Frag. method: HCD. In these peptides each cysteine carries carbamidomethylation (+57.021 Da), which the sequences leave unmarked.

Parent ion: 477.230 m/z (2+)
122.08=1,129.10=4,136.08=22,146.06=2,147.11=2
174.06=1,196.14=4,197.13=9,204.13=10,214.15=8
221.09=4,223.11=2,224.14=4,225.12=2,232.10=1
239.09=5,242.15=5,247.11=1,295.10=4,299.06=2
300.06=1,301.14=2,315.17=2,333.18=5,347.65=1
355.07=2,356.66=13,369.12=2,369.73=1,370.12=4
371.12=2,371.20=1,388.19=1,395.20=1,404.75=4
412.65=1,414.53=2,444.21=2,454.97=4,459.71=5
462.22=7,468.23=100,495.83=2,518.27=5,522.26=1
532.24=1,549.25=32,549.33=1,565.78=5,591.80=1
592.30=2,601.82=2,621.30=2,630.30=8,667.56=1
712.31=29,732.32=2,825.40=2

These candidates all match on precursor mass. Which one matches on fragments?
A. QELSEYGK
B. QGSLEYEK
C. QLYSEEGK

Final answer: C, QLYSEEGK.

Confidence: firm, 99%
Peaks accounted for:
468.23 precursor-18^2
549.25 y5
712.31 y6
136.08 imm. Y
356.66 y6^2
204.13 y2
214.15 a2
462.22 y4
242.15 b2
333.18 y3
129.10 y1-18
224.14 b2-18
225.12 b2-17
732.32 b6-18
825.40 y7
444.21 y4-18
147.11 y1
315.17 y3-18
388.19 b3-17
347.65 y6-18^2